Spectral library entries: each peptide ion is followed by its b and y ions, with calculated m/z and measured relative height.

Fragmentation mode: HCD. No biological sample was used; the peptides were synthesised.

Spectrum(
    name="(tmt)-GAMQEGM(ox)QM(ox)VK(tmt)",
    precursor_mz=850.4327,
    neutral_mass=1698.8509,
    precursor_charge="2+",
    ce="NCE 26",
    mz=[287.192,358.229,376.276,475.344,489.269,617.328,622.380,746.370,750.438,897.474,950.427,954.495,1078.486,1083.538,1324.590,1342.637],
    intensity=[14,28,100,25,40,37,15,74,16,5,14,38,13,17,29,12],
    assignment=["b1","b2","y1","y2","b3","b4","y3","b5","y4","y5","b7","y6","b8","y7","b10","y9"]
)

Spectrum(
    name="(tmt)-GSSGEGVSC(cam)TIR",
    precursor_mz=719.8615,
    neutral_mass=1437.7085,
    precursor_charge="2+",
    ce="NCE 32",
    mz=[175.119,287.192,288.203,374.224,389.251,461.256,518.277,549.281,636.313,647.320,704.341,735.382,792.403,803.410,890.442,921.446,978.467,1050.472,1065.499,1151.520,1152.531,1264.604],
    intensity=[100,21,15,18,8,16,10,5,17,62,40,6,67,60,37,7,23,20,24,43,41,46],
    assignment=["y1","b1","y2","b2","y3","b3","b4","y4","y5","b5","b6","y6","y7","b7","b8","y8","y9","b9","y10","b10","y11","b11"]
)

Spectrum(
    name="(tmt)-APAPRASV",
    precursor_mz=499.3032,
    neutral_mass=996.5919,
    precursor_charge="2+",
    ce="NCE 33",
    mz=[118.086,205.118,276.155,301.207,349.203,361.729,397.248,398.260,432.257,440.764,469.297,529.309,600.346,697.399],
    intensity=[4,18,2,83,2,38,7,3,5,16,54,8,3,100],
    assignment=["y1","y2","y3","b1","y7++","b5++","b6++","b2","y4","b7++","b3","y5","y6","y7"]
)

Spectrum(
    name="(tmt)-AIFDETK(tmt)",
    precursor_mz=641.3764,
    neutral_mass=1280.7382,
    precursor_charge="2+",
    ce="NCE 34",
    mz=[301.207,376.276,414.291,477.323,561.360,606.366,676.387,721.393,805.429,868.461,906.477,981.545],
    intensity=[100,62,72,49,32,87,83,35,28,61,15,43],
    assignment=["b1","y1","b2","y2","b3","y3","b4","y4","b5","y5","b6","y6"]
)